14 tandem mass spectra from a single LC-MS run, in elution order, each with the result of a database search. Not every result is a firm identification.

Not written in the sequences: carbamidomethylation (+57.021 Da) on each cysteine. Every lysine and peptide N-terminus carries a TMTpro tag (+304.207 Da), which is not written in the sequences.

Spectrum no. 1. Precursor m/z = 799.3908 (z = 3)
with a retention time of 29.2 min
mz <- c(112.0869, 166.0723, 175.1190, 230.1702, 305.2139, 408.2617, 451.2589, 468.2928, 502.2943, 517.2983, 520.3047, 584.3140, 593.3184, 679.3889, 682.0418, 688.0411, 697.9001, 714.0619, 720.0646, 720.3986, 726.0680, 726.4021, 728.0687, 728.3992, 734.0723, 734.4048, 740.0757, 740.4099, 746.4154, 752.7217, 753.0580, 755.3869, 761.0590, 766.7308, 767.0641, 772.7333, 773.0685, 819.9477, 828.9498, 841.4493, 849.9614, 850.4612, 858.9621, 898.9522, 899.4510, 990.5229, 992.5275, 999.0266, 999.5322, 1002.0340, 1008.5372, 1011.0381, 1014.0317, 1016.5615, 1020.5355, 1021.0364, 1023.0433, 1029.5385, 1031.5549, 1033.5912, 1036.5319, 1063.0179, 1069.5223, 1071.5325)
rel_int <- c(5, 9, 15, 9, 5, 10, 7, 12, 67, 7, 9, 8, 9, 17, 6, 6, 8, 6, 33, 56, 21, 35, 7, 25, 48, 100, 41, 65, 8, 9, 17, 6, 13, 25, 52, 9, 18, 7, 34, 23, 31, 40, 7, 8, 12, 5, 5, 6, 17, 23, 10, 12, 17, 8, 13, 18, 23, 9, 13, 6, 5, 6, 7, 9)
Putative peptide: GGT(ph)PAGSARGS(ph)PTRPNPPVR (0.80) or GGT(ph)PAGS(ph)ARGSPTRPNPPVR (0.10) or none of these (0.10)
Too few site-determining ions to place the modification firmly.
Fragment matches (best match): 112.09 -> imm(R-NH3), 175.12 -> y1, 305.21 -> intact tag, 468.29 -> y4, 502.29 -> b3-H3PO4, 517.30 -> y9++, 679.39 -> y6, 766.73 -> prec-H3PO4+++, 767.06 -> prec-H3PO4+++ isotope, 849.96 -> y17-H3PO4++, 850.46 -> y17-H3PO4++ isotope, 898.95 -> y17++, 899.45 -> y17++ isotope, 1016.56 -> y9-NH3, 1033.59 -> y9

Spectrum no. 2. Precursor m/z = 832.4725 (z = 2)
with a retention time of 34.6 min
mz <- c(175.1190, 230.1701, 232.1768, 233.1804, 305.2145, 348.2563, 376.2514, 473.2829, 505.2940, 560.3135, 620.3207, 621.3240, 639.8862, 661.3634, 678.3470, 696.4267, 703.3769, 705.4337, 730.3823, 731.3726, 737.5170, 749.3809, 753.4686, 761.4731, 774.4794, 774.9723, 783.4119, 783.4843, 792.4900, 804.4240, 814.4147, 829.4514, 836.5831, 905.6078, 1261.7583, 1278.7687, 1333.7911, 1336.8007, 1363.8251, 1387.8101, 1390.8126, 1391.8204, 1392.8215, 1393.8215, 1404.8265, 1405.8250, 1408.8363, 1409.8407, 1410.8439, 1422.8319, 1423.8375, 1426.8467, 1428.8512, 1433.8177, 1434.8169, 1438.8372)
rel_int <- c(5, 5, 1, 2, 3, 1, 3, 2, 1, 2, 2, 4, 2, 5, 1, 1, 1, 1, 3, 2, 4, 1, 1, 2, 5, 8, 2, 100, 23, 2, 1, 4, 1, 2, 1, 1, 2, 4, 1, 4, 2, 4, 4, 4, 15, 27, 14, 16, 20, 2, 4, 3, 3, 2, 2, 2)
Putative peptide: KVS(ph)TSGQIR (0.99)
Fragment matches: 175.12 -> y1, 305.21 -> intact tag, 473.28 -> y4, 560.31 -> y5, 639.89 -> b7-H3PO4++, 661.36 -> y6, 696.43 -> b8-H3PO4++, 730.38 -> y7-H3PO4, 737.52 -> b1, 783.48 -> prec-H3PO4++, 829.45 -> y8-H3PO4, 836.58 -> b2, 905.61 -> b3-H3PO4, 1278.77 -> b7-H3PO4

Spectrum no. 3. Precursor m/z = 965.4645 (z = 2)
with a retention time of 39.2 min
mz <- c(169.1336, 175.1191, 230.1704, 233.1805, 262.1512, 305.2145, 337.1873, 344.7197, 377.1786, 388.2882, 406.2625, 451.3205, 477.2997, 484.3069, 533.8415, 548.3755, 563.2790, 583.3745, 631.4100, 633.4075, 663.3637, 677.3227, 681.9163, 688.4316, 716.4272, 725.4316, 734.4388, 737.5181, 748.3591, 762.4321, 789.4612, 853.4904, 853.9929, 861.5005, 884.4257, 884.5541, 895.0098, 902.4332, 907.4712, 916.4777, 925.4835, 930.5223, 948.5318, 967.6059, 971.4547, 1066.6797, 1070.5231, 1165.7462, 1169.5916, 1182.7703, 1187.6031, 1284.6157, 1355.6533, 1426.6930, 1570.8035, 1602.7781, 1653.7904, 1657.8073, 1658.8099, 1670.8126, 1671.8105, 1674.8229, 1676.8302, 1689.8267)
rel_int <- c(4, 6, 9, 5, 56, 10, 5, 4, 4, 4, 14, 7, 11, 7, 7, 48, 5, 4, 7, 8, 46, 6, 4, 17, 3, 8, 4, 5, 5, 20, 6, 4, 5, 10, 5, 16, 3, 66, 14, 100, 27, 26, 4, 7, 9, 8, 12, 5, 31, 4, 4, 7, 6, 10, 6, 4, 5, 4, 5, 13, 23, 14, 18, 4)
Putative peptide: TAADVVS(ph)PGANSVDSR (0.99)
Fragment matches: 175.12 -> y1, 262.15 -> y2, 305.21 -> intact tag, 377.18 -> y3, 406.26 -> b1, 477.30 -> b2, 563.28 -> y5, 663.36 -> b4, 677.32 -> y6, 734.44 -> a5, 748.36 -> y7, 762.43 -> b5, 861.50 -> b6, 884.43 -> y9-H2O, 902.43 -> y9, 916.48 -> prec-H3PO4++, 930.52 -> b7-H3PO4, 971.45 -> y10-H3PO4, 1070.52 -> y11-H3PO4, 1169.59 -> y12-H3PO4, 1284.62 -> y13-H3PO4, 1355.65 -> y14-H3PO4, 1426.69 -> y15-H3PO4, 1570.80 -> b14-H3PO4

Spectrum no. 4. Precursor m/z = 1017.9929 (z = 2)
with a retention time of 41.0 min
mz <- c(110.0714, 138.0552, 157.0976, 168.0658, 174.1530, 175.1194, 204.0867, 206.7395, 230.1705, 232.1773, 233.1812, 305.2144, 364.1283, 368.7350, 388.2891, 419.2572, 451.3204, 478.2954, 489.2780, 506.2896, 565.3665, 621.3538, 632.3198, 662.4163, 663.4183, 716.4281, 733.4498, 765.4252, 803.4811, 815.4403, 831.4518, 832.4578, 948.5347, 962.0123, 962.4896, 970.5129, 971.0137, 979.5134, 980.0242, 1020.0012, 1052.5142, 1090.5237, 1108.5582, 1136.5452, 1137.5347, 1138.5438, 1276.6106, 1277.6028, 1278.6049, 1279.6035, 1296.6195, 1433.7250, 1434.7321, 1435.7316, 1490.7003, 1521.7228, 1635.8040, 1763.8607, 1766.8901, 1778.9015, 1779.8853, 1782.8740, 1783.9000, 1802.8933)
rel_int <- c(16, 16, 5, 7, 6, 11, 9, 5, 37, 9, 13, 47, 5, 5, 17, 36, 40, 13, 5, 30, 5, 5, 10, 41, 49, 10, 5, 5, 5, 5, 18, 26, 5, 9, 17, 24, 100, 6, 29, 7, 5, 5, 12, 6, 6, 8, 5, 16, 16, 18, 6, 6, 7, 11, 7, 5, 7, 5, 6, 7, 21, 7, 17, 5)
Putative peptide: NSPLDCGSAS(ph)PNK (0.85) or NSPLDCGS(ph)ASPNK (0.15)
Too few site-determining ions to place the modification firmly.
Fragment matches (best match): 305.21 -> intact tag, 419.26 -> b1, 451.32 -> y1, 478.30 -> a2, 506.29 -> b2, 565.37 -> y2, 662.42 -> y3, 716.43 -> b4, 831.45 -> b5

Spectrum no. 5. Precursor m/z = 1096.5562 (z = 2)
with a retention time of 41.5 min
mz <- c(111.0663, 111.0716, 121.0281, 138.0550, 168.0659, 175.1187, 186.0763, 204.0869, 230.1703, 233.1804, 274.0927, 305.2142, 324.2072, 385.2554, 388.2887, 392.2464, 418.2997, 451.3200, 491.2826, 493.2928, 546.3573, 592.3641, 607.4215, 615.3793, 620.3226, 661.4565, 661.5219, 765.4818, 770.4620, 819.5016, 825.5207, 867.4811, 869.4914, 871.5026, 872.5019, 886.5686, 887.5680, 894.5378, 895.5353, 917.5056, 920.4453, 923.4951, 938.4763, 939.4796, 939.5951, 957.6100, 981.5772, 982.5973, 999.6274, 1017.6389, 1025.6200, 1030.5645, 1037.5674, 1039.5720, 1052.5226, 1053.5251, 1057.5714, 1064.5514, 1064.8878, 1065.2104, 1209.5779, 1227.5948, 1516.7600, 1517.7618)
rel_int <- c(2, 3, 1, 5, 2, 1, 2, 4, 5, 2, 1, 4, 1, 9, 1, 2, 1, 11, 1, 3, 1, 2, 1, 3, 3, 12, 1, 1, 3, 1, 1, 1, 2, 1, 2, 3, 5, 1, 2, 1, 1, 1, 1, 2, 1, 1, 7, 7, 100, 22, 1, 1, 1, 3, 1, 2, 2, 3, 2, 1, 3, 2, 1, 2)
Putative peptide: STVGSSDNSS(ph)PQPLK (0.70) or STVGSSDNS(ph)SPQPLK (0.15)
Too few site-determining ions to place the modification firmly.
Fragment matches (best match): 305.21 -> intact tag, 392.25 -> b1, 451.32 -> y1, 493.29 -> b2, 592.36 -> b3, 661.46 -> y3, 886.57 -> y5, 938.48 -> b7, 1052.52 -> b8

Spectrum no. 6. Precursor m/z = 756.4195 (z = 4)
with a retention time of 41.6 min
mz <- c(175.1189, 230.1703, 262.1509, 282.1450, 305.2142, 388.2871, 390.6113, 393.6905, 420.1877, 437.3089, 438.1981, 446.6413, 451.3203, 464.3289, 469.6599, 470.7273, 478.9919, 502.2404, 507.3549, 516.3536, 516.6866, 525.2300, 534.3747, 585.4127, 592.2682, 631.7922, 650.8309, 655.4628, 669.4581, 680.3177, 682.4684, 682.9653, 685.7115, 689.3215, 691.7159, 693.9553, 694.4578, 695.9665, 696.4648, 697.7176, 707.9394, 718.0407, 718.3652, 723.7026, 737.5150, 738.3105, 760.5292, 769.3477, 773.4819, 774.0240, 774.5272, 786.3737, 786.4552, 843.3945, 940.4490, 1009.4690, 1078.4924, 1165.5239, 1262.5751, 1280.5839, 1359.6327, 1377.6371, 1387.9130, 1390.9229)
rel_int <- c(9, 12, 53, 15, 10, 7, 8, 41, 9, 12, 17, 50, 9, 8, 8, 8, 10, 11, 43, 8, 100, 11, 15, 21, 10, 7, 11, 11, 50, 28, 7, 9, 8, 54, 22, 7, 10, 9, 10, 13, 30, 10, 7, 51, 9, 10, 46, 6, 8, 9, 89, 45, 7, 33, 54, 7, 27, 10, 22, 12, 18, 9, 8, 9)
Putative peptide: KKPAPLPPSSS(ph)PGPPSQDSR (0.85) or KKPAPLPPSS(ph)SPGPPSQDSR (0.05) or KKPAPLPPS(ph)SSPGPPSQDSR (0.05)
Too few site-determining ions to place the modification firmly.
Fragment matches (best match): 175.12 -> y1, 262.15 -> y2, 282.15 -> PPS internal, 305.21 -> intact tag, 390.61 -> b2+++, 393.69 -> y7++, 446.64 -> b4+++, 470.73 -> y9++, 478.99 -> b5+++, 516.69 -> b6+++, 525.23 -> PPSQD internal, 585.41 -> b2++, 592.27 -> y5, 669.46 -> b4++, 689.32 -> y6, 737.52 -> b1, 738.31 -> y14++, 769.35 -> y7-NH3, 774.53 -> b6++, 786.37 -> y7, 843.39 -> y8, 940.45 -> y9, 1009.47 -> y10-H3PO4, 1280.58 -> y13-H3PO4, 1377.64 -> y14-H3PO4

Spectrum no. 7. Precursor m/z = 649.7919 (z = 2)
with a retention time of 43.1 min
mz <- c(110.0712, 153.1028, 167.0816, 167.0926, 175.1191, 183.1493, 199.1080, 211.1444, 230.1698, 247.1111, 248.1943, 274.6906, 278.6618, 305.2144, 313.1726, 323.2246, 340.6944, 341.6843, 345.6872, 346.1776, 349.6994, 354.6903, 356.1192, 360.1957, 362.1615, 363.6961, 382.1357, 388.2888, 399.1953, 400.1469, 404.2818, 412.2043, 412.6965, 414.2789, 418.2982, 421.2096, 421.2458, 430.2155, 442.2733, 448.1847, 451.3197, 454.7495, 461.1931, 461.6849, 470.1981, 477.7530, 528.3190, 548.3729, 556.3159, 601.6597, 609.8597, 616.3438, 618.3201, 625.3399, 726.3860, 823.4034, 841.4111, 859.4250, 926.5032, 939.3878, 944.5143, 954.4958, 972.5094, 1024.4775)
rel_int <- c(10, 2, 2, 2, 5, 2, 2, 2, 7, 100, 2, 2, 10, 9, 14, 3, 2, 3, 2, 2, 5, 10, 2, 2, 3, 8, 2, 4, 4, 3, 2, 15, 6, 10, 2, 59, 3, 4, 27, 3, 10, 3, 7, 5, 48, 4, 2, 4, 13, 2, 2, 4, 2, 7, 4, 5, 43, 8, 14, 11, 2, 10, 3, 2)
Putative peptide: HNS(ph)TDLPM (0.98)
Fragment matches: 110.07 -> imm(H), 183.15 -> LP-CO internal, 211.14 -> LP internal, 247.11 -> y2, 305.21 -> intact tag, 360.20 -> y3, 363.70 -> b4-H3PO4++, 414.28 -> a1, 421.21 -> b5-H3PO4++, 442.27 -> b1, 461.19 -> b5-H2O++, 461.68 -> b5-NH3++, 470.20 -> b5++, 477.75 -> b6-H3PO4++, 528.32 -> a2, 556.32 -> b2, 625.34 -> b3-H3PO4, 726.39 -> b4-H3PO4, 841.41 -> b5-H3PO4, 939.39 -> b5, 954.50 -> b6-H3PO4

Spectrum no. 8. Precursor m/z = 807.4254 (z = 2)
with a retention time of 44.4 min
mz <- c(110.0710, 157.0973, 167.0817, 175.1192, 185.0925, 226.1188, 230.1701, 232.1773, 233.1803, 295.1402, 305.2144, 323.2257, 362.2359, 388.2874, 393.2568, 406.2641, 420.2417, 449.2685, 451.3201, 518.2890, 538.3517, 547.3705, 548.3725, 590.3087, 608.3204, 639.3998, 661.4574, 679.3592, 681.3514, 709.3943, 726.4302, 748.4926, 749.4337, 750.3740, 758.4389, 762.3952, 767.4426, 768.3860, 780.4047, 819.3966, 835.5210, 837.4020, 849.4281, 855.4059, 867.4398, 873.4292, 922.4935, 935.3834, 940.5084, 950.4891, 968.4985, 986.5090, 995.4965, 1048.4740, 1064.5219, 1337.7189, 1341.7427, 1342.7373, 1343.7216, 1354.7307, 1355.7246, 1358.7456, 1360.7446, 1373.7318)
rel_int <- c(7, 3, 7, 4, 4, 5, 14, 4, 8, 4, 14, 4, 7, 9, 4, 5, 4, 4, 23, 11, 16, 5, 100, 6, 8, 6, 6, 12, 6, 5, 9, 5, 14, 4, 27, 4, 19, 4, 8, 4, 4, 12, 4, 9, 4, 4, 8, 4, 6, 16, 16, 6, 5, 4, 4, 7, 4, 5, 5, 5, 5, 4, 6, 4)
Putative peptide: GSS(ph)YSSIPK (0.95)
Fragment matches: 305.21 -> intact tag, 362.24 -> b1, 449.27 -> b2, 451.32 -> y1, 518.29 -> b3-H3PO4, 548.37 -> y2, 661.46 -> y3, 681.35 -> b4-H3PO4, 748.49 -> y4, 758.44 -> prec-H3PO4++, 768.39 -> b5-H3PO4, 835.52 -> y5, 935.38 -> b6-H2O, 968.50 -> b7-H3PO4, 1048.47 -> b7-H2O

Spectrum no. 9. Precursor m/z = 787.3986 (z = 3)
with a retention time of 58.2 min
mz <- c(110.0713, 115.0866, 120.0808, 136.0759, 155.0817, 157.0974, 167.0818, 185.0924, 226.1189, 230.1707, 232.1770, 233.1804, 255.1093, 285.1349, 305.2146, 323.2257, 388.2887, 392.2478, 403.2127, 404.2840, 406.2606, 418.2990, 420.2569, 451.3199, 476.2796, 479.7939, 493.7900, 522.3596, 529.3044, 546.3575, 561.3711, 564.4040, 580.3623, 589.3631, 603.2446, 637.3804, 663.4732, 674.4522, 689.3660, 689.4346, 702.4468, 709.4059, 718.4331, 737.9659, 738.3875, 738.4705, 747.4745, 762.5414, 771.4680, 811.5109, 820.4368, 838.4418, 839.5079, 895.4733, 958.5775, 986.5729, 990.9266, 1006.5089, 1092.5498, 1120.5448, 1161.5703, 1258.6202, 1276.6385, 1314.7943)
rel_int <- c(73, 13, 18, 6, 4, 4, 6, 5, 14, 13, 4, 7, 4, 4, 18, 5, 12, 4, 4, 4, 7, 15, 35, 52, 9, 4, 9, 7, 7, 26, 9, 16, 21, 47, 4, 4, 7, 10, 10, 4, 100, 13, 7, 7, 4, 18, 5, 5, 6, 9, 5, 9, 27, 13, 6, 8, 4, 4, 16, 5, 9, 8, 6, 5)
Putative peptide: GNLLHFPSS(ph)QGEEEK (0.70) or GNLLHFPS(ph)SQGEEEK (0.30)
Too few site-determining ions to place the modification firmly.
Fragment matches (best match): 110.07 -> imm(H), 120.08 -> imm(F), 157.10 -> PS-CO internal, 167.08 -> PS-H2O internal, 185.09 -> PS internal, 285.13 -> HF internal, 305.21 -> intact tag, 420.26 -> b5++, 451.32 -> y1, 476.28 -> b2, 493.79 -> b6++, 561.37 -> a3, 580.36 -> y2, 589.36 -> b3, 674.45 -> a4, 702.45 -> b4, 709.41 -> y3, 811.51 -> a5, 820.44 -> y4-H2O, 838.44 -> y4, 839.51 -> b5, 895.47 -> y5, 958.58 -> a6, 986.57 -> b6, 1006.51 -> y6-NH3, 1092.55 -> y7-H3PO4, 1276.64 -> y9-H3PO4

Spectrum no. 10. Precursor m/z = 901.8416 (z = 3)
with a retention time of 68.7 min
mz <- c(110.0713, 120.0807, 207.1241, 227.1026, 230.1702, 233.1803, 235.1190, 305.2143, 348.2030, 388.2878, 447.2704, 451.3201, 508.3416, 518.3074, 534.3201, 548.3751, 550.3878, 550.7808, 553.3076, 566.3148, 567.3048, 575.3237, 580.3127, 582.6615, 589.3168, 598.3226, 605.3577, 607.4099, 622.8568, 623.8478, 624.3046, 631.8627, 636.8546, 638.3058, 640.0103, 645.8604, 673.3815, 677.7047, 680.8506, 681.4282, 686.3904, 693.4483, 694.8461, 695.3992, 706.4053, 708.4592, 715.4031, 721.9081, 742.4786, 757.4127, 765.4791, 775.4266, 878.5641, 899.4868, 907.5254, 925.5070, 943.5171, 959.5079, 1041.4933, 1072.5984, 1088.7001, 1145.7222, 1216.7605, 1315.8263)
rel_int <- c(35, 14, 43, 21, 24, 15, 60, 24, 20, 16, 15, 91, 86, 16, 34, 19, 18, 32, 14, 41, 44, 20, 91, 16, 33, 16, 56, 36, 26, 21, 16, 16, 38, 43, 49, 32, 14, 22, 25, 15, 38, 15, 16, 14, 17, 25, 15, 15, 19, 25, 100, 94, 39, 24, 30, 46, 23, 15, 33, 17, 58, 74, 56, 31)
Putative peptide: SAAATS(ph)PAPHLVAGPLLGTVGK (0.98)
Fragment matches: 110.07 -> imm(H), 207.12 -> PH-CO internal, 235.12 -> PH internal, 305.21 -> intact tag, 348.20 -> PHL internal, 447.27 -> PHLV internal, 451.32 -> y1, 508.34 -> y2, 518.31 -> PHLVA internal, 534.32 -> b3, 589.32 -> b10-H3PO4++, 605.36 -> b4, 607.41 -> y3, 638.31 -> b10++, 645.86 -> b11-H3PO4++, 694.85 -> b11++, 695.40 -> b12-H3PO4++, 706.41 -> b5, 708.46 -> y4, 765.48 -> y5, 775.43 -> b6-H3PO4, 878.56 -> y6, 943.52 -> b8-H3PO4, 1041.49 -> b8, 1088.70 -> y8, 1145.72 -> y9, 1216.76 -> y10, 1315.83 -> y11

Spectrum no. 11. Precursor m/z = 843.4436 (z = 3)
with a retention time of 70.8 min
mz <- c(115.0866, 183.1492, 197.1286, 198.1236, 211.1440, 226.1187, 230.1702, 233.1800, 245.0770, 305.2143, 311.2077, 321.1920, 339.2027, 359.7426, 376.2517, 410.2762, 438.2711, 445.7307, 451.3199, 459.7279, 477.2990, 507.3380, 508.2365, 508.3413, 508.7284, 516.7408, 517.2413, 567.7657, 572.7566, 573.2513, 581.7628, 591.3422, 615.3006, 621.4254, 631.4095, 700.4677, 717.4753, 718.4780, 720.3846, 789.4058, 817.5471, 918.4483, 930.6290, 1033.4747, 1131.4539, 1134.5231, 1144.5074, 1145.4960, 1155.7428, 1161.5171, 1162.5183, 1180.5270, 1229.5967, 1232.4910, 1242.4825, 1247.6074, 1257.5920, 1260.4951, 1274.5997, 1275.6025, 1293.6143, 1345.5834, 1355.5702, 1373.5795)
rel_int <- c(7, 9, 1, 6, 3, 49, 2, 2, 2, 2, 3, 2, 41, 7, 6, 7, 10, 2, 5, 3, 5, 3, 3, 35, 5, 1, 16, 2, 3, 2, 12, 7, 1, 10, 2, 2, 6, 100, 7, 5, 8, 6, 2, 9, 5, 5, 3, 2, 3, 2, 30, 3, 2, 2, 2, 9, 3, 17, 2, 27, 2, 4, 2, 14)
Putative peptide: ATNES(ph)EDEIPQLVPIGK (0.99)
Fragment matches: 183.15 -> IP-CO internal, 197.13 -> VP internal, 198.12 -> PQ-CO internal, 211.14 -> IP internal, 226.12 -> PQ internal, 245.08 -> ED internal, 305.21 -> intact tag, 339.20 -> IPQ internal, 359.74 -> y4++, 376.25 -> b1, 438.27 -> PQLV internal, 451.32 -> y1, 477.30 -> b2, 508.34 -> y2, 591.34 -> b3, 621.43 -> y3, 700.47 -> y4-H2O, 718.48 -> y4, 720.38 -> b4, 789.41 -> b5-H3PO4, 817.55 -> y5, 918.45 -> b6-H3PO4, 930.63 -> y6, 1033.47 -> b7-H3PO4, 1131.45 -> b7, 1155.74 -> y8, 1162.52 -> b8-H3PO4, 1242.48 -> b8-H2O, 1260.50 -> b8, 1275.60 -> b9-H3PO4, 1345.58 -> a9, 1355.57 -> b9-H2O, 1373.58 -> b9

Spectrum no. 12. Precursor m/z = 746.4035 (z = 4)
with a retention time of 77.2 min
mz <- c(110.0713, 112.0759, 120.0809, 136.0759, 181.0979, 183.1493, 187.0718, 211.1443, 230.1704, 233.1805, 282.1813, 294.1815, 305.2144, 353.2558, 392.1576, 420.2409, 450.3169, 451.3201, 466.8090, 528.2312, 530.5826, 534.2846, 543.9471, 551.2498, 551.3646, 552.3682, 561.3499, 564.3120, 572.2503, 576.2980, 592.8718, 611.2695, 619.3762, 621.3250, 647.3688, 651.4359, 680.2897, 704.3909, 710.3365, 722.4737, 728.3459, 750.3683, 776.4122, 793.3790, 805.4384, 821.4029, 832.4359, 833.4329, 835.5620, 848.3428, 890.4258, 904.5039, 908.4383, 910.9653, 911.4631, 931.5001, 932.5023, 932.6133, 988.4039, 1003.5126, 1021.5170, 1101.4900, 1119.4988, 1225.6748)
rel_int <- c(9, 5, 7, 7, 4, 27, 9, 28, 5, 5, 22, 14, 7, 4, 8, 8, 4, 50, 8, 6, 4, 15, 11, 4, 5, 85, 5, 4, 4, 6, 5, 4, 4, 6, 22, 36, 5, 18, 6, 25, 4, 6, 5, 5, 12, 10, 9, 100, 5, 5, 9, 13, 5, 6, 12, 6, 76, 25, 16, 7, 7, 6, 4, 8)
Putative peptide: DNLGEVPLT(ph)PTEEASLPLAVTK (0.80) or DNLGEVPLTPT(ph)EEASLPLAVTK (0.10) or DNLGEVPLTPTEEAS(ph)LPLAVTK (0.10)
Too few site-determining ions to place the modification firmly.
Fragment matches (best match): 183.15 -> PL-CO internal, 187.07 -> GE internal, 211.14 -> PL internal, 282.18 -> PLA internal, 305.21 -> intact tag, 392.16 -> PLT(ph) internal, 420.24 -> b1, 451.32 -> y1, 466.81 -> y6++, 528.23 -> PTEEA internal, 534.28 -> b2, 552.37 -> y2, 619.38 -> a3, 647.37 -> b3, 651.44 -> y3, 704.39 -> b4, 722.47 -> y4, 805.44 -> a5, 833.43 -> b5, 835.56 -> y5, 904.50 -> a6, 932.50 -> b6, 932.61 -> y6, 1225.67 -> b9-H3PO4

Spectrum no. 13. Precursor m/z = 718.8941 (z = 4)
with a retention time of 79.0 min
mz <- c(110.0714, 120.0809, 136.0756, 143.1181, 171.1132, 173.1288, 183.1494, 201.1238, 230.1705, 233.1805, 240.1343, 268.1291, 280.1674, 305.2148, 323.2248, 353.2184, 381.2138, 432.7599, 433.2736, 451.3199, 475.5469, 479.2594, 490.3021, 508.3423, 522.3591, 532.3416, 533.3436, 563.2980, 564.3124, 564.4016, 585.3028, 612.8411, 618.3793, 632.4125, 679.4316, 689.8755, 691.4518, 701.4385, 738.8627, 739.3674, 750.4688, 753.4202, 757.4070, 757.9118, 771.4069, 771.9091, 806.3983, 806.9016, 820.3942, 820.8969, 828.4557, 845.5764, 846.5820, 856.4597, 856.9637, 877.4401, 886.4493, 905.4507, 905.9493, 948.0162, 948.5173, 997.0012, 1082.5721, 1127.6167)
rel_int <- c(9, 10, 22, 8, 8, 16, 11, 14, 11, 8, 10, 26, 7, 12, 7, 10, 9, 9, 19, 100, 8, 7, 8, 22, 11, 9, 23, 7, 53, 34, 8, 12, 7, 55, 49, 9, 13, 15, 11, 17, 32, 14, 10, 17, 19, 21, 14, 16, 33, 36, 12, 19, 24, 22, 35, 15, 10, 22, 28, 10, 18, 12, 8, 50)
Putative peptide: YREPPPT(ph)PPGYLGISLADLK (0.99)
Fragment matches: 136.08 -> imm(Y), 143.12 -> LG-CO internal, 171.11 -> LG internal, 173.13 -> IS-CO internal, 201.12 -> IS internal, 305.21 -> intact tag, 451.32 -> y1, 532.34 -> y7++, 564.31 -> b7-H3PO4++, 564.40 -> y2, 585.30 -> PPGYLG internal, 612.84 -> b8-H3PO4++, 679.43 -> y3, 689.88 -> b10-H3PO4++, 738.86 -> b10++, 739.37 -> b10++ isotope, 750.47 -> y4, 753.42 -> b3, 771.41 -> b11-H3PO4++, 771.91 -> b11-H3PO4++ isotope, 820.39 -> b11++, 820.90 -> b11++ isotope, 856.46 -> b13-H3PO4++, 856.96 -> b13-H3PO4++ isotope, 905.45 -> b13++, 905.95 -> b13++ isotope, 997.00 -> b15-NH3++, 1127.62 -> b7-H3PO4

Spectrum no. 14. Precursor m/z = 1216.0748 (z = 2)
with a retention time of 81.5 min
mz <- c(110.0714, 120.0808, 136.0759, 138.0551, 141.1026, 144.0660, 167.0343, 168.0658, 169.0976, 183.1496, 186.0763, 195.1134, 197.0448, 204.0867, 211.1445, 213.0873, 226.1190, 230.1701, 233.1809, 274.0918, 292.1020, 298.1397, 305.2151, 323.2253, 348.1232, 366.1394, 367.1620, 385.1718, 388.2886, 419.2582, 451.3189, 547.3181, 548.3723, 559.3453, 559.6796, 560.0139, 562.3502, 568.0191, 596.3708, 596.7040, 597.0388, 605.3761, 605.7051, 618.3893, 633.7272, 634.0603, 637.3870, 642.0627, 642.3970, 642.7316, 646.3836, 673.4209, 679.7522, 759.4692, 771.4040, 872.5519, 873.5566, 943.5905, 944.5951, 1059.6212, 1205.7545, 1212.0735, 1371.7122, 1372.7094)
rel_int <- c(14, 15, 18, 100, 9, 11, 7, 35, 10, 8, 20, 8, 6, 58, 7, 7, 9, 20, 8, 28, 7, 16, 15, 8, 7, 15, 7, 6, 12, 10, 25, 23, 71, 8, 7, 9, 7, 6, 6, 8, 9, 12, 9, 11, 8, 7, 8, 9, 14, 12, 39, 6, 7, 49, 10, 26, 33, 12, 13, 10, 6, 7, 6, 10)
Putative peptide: NGAVLIADESDPAESMES(ph)LV (0.35) or NGAVLIADESDPAES(ph)MESLV (0.35) or NGAVLIADES(ph)DPAESMESLV (0.15)
Too few site-determining ions to place the modification firmly.
Fragment matches (best match): 305.22 -> intact tag, 419.26 -> b1, 547.32 -> b3, 618.39 -> a4, 646.38 -> b4, 759.47 -> b5, 872.55 -> b6, 943.59 -> b7, 944.60 -> b7 isotope, 1371.71 -> b11-H2O, 1372.71 -> b11-H2O isotope

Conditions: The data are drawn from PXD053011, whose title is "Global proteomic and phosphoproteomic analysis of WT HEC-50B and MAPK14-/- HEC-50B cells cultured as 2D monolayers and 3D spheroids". The biological source of the sample is Homo sapiens. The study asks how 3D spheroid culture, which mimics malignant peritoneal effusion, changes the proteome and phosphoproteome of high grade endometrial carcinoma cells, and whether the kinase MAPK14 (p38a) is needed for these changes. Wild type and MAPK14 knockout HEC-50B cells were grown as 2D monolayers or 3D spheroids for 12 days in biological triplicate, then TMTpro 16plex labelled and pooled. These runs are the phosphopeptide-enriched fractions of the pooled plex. Conditions of this sample: strain: HEC-50B; material: cells; time: 12 days culture; extract: phosphopeptides (Fe-NTA enrichment); mixed conditions: wild type and MAPK14 knockout, 2D monolayer and 3D spheroid; fraction: 4. Peptides were produced with trypsin as the protease. Mass spectrometer: Orbitrap Exploris 480. Fragmentation method: HCD.